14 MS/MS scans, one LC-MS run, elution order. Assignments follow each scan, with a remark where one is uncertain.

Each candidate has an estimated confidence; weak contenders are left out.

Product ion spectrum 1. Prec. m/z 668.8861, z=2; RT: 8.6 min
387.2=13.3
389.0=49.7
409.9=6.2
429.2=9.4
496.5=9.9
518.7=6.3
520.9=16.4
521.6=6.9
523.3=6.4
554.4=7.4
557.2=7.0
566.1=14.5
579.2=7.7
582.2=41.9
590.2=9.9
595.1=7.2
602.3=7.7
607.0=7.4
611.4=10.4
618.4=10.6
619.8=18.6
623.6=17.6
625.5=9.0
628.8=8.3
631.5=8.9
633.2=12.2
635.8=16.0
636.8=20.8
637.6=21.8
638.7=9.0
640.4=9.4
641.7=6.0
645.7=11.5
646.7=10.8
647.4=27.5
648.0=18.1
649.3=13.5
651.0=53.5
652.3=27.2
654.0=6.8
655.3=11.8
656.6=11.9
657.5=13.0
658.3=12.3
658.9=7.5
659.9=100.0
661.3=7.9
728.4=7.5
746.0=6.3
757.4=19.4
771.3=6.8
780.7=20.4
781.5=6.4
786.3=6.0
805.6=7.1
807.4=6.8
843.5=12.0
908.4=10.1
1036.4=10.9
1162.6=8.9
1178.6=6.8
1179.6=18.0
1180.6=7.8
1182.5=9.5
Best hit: [+229.1629]-AGAHLQGGAK[+42.0106]R (high, 99%)
Fragment matches: b3 = 429.2, y10 2+ = 518.7, b4 = 566.1, b10 2+ = 582.2, precursor-H2O 2+ = 659.9, b5-H2O = 661.3, y7 = 771.3, b6 = 807.4, y8 = 908.4, y10 = 1036.4, b10 = 1162.6

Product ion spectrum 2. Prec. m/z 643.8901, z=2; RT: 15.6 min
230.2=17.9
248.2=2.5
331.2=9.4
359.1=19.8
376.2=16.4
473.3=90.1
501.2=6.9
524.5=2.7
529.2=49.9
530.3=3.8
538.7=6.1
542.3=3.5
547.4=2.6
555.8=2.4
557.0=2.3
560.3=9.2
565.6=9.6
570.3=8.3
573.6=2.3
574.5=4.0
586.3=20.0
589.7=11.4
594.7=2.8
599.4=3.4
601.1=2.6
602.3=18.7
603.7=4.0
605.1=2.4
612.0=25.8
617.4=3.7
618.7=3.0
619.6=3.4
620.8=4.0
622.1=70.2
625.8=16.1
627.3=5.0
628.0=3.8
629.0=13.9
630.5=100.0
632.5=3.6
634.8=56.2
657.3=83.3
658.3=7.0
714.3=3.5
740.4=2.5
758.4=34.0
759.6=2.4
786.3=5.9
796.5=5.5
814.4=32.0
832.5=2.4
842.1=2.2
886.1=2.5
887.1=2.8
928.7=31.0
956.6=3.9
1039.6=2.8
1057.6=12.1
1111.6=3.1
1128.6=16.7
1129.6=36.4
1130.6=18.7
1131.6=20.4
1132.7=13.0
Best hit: [+229.1629]-EK[+42.0106]TPSPK[+229.1629] (high, 99%)
Fragment matches: a1 = 331.2, b1 = 359.1, y1 = 376.2, y2 = 473.3, a2 = 501.2, b2 = 529.2, b2 isotope = 530.3, y3-H2O = 542.3, y3 = 560.3, a3 = 602.3, precursor-H2O 2+ = 634.8, y4 = 657.3, y4 isotope = 658.3, y5-H2O = 740.4, y5 = 758.4, b5-H2O = 796.5, b5 = 814.4, y6 = 928.7

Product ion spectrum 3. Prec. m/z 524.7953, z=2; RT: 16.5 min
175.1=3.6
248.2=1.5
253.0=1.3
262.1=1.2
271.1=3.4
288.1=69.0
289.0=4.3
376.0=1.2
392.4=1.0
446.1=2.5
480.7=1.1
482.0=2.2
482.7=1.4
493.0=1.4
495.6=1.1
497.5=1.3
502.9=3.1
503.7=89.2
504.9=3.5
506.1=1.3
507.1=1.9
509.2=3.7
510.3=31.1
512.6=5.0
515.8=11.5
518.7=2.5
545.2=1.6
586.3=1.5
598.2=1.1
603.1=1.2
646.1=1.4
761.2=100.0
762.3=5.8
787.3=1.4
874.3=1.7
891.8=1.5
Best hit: [+229.1629]-SEVTDLR (low, 50%)
Fragment matches: y1 = 175.1, y2-NH3 = 271.1, y2 = 288.1, b2 = 446.1, precursor-H2O 2+ = 515.8, b5 = 761.2, b5 isotope = 762.3, b6 = 874.3

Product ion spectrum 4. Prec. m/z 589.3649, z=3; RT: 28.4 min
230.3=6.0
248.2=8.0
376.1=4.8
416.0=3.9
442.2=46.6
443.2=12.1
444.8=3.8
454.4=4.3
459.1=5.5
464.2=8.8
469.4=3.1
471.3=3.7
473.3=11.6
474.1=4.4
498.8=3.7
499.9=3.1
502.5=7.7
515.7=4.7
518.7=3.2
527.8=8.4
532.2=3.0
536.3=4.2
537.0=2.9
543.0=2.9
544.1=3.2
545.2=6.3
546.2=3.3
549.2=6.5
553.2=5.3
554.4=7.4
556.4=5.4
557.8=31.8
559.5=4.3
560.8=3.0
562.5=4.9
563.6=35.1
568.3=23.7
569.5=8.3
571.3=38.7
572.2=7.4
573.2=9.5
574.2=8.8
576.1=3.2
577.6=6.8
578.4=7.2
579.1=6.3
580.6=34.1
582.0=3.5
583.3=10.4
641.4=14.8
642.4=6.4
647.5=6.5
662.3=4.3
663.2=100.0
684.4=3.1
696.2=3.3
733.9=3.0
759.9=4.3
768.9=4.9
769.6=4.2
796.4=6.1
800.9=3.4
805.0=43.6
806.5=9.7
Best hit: [+229.1629]-PDPAK[+229.1629]SAPAPK[+229.1629] (low, 60%)
Fragment matches: y1 = 376.1, b2 = 442.2, b2 isotope = 443.2, y2 = 473.3, y2 isotope = 474.1, b6 2+ = 527.8, b7 2+ = 563.6, y4 = 641.4, y4 isotope = 642.4, y9 2+ = 663.2

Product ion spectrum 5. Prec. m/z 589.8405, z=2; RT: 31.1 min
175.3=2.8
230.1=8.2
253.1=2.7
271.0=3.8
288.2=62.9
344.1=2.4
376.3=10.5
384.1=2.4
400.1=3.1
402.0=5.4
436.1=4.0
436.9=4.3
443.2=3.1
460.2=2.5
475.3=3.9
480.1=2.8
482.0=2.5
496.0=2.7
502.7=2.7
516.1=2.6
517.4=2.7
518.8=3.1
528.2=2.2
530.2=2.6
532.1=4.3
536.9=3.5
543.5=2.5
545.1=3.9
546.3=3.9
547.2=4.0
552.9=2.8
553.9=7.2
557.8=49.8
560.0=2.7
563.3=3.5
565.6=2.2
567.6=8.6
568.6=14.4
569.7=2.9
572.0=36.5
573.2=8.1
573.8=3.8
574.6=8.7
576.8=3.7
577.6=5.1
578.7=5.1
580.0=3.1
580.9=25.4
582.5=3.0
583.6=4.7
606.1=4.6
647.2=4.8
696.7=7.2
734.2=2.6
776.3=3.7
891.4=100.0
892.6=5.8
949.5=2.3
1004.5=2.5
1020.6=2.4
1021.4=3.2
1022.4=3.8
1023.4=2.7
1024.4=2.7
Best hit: [+229.1629]-NVYK[+42.0106]DLR (low, 60%)
Fragment matches: y2 = 288.2, b1 = 344.1, b2 = 443.2, precursor-H2O 2+ = 580.9, b3 = 606.1, b4 = 776.3, b5 = 891.4, b5 isotope = 892.6, b6 = 1004.5

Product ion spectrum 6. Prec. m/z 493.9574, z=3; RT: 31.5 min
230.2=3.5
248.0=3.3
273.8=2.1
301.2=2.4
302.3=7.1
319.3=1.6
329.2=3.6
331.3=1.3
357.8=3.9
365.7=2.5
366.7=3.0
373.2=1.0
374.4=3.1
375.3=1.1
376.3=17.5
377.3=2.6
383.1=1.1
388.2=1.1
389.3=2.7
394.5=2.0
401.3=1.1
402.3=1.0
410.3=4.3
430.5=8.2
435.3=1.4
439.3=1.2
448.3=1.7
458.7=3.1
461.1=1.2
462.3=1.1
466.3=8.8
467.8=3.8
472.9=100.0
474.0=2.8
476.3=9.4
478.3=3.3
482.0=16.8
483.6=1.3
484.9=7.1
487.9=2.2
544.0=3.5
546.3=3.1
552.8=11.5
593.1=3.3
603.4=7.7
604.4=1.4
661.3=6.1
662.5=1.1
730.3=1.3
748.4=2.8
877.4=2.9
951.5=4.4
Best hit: [+229.1629]-FVGQSEGK[+42.0106]K[+229.1629] (high, 99%)
Fragment matches: y3 2+ = 302.3, b5-H2O 2+ = 365.7, y4 2+ = 366.7, y1 = 376.3, y5 2+ = 410.3, b6-H2O 2+ = 430.5, b7-H2O 2+ = 458.7, b7 2+ = 467.8, b2 = 476.3, y2 = 546.3, y3 = 603.4, y3 isotope = 604.4, b4 = 661.3, b4 isotope = 662.5, b5 = 748.4, b6 = 877.4

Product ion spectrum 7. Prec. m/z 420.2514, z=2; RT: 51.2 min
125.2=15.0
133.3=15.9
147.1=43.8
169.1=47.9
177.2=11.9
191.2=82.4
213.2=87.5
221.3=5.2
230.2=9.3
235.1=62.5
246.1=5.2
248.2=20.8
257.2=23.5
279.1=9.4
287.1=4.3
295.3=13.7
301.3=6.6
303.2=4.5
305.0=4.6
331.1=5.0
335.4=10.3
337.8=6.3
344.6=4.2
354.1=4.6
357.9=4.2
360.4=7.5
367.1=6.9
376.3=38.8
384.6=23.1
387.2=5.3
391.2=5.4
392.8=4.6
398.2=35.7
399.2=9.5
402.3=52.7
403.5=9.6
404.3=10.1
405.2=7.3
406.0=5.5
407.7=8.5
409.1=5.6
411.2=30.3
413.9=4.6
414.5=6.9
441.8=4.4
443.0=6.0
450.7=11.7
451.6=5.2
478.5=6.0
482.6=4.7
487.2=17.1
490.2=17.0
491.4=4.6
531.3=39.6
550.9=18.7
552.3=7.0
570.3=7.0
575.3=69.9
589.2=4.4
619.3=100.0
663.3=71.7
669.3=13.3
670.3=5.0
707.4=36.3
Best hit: unidentified

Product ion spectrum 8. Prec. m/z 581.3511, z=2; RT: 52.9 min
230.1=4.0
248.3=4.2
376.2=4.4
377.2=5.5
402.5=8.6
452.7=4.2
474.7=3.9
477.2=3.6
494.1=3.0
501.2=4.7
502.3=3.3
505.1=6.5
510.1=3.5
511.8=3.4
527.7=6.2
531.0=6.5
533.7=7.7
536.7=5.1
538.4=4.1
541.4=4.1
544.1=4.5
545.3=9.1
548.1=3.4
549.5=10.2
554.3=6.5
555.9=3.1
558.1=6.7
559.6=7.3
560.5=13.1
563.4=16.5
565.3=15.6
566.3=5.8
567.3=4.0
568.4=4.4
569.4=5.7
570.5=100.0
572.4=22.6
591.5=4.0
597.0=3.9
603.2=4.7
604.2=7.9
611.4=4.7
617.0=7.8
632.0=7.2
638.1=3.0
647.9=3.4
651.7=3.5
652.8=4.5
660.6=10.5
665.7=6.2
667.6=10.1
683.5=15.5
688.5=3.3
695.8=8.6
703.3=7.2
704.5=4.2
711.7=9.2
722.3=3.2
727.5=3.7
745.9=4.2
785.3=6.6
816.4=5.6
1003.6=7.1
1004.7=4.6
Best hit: [+229.1629]-FQVVINGR (low, 55%)
Fragment matches: b1 = 377.2, a2 = 477.2, b2 = 505.1, precursor-H2O 2+ = 572.4, b3 = 604.2, b4 = 703.3, y7 = 785.3, b5 = 816.4

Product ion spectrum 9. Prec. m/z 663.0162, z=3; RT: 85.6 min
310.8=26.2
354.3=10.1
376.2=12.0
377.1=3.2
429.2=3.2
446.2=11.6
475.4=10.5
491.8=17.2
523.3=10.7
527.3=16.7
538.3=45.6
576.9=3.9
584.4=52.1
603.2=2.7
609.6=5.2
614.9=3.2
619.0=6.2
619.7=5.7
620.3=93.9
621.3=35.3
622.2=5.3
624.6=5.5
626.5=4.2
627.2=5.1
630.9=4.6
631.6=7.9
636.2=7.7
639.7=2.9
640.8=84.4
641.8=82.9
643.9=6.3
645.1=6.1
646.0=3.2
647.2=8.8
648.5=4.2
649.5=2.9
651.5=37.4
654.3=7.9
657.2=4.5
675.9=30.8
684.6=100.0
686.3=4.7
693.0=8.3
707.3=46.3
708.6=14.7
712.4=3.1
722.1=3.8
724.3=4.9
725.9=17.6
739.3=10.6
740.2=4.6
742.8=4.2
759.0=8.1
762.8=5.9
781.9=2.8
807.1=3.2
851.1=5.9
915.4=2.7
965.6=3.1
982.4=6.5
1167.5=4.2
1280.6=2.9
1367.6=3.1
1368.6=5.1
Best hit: no peptide assigned

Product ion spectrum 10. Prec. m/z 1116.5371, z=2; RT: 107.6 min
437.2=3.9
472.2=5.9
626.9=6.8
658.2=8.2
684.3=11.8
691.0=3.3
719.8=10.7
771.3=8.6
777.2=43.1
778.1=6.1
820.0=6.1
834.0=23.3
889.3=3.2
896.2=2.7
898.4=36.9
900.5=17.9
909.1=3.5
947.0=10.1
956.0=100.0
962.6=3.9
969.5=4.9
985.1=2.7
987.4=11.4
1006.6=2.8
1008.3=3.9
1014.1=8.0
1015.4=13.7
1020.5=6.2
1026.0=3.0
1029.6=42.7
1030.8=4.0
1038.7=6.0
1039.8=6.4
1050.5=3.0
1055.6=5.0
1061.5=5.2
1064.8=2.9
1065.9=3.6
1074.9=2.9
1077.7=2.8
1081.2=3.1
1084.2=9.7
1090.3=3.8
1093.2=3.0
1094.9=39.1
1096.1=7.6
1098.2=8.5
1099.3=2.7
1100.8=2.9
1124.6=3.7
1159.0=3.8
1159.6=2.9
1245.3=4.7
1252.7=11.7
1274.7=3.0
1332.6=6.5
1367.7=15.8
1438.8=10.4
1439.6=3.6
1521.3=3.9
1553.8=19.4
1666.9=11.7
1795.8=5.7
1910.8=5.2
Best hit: unidentified

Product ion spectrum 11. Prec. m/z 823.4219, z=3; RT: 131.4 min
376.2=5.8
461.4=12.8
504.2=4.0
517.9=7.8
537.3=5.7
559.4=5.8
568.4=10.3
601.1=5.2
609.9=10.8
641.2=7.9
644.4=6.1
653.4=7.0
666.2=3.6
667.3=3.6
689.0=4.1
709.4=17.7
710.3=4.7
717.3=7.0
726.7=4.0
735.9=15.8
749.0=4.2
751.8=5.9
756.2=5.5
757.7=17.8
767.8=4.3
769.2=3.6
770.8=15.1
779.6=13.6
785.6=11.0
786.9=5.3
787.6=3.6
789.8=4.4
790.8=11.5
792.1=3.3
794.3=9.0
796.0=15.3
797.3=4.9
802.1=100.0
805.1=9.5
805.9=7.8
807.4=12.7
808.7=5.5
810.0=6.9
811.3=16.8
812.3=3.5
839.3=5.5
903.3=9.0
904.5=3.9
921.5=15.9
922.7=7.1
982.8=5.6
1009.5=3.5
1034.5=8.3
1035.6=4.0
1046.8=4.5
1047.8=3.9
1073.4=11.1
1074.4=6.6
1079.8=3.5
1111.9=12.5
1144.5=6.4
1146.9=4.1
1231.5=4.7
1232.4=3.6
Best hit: unidentified

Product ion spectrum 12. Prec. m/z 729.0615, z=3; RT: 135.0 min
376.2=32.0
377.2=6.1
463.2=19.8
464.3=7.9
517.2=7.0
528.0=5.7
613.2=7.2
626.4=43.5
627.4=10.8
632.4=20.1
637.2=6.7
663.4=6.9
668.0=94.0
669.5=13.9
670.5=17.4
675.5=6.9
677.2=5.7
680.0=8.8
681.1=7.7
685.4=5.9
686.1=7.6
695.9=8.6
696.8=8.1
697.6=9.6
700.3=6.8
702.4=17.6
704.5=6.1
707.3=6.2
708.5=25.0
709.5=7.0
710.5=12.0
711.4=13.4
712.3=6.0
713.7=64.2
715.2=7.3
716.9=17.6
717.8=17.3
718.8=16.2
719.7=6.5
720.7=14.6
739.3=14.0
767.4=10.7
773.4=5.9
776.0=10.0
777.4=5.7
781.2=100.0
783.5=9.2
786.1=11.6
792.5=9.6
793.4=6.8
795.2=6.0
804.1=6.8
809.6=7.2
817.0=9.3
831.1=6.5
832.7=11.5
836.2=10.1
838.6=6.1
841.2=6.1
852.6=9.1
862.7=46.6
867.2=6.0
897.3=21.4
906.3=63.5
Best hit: not identified

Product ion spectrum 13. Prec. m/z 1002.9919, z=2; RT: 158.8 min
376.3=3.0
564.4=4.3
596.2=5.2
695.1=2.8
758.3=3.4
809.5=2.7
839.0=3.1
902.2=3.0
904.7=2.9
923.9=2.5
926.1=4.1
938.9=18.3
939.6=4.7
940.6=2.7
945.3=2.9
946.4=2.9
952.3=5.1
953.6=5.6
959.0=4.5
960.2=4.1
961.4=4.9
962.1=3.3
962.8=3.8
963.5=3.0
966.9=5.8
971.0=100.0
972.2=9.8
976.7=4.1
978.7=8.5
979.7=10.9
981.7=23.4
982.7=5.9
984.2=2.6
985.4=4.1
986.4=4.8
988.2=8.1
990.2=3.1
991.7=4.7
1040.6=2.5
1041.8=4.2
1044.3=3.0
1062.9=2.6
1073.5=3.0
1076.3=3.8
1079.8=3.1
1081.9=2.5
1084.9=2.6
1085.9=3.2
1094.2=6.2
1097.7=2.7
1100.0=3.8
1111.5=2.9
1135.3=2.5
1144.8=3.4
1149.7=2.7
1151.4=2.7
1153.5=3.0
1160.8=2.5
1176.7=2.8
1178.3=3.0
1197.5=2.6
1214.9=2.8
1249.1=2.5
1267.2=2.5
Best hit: unknown

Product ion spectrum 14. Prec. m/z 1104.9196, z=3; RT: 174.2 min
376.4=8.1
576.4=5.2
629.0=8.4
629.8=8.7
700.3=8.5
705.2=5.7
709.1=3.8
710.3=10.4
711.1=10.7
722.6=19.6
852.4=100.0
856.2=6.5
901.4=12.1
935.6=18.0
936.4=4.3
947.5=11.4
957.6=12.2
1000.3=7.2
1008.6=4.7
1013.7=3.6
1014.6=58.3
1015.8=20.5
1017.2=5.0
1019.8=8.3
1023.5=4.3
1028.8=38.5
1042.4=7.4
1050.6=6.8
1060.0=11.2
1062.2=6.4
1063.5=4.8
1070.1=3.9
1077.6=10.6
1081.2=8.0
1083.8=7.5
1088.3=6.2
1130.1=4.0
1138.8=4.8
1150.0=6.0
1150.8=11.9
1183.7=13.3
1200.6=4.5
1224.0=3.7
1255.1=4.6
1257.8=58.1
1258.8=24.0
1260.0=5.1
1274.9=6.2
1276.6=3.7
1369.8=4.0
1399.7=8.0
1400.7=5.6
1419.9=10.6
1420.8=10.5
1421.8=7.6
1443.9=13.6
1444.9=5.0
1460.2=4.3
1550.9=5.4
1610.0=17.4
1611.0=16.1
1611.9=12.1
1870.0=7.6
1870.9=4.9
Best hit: [+229.1629]-LTSAK[+42.0106]ELPYFEGDFWPNVLEESIK[+229.1629] (fairly high, 90%)
Fragment matches: y1 = 376.4, y3 = 576.4, y4 = 705.2, y10 2+ = 722.6, b6 = 901.4, b14 2+ = 935.6, y6 = 947.5, y22 3+ = 957.6, b7 = 1014.6, b7 isotope = 1015.8, y15 2+ or b15-H2O 2+ = 1019.8, b15 2+ = 1028.8, y17 2+ = 1150.0, b18 2+ = 1183.7, y9 = 1257.8, y9 isotope = 1258.8, b9 = 1274.9, y10 = 1443.9, y10 isotope = 1444.9, b11 = 1550.9, b14 = 1870.0, b14 isotope = 1870.9

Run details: Organism of origin: Homo sapiens. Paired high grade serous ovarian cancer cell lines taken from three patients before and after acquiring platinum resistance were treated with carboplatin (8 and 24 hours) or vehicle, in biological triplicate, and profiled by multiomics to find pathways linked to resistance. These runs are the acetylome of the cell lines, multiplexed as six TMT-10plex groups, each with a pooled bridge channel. Cell lysates digested, acetyl-lysine peptides enriched with an antibody, TMT-10plex labelled with a pooled bridge channel, analysed by LC-MS/MS on an Orbitrap Fusion. The sample: material: cells; health: high grade serous ovarian cancer; extract: acetyl-lysine peptide enrichment (acetylome); multiplexed conditions: cell line pairs (platinum-sensitive and resistant), carboplatin 8 h, 24 h or vehicle, plus bridge channel. The peptides result from digestion with trypsin. Spectra were acquired by CID fragmentation; the instrument was Orbitrap Fusion. Fragment masses are of low resolution, good to about 0.5 m/z.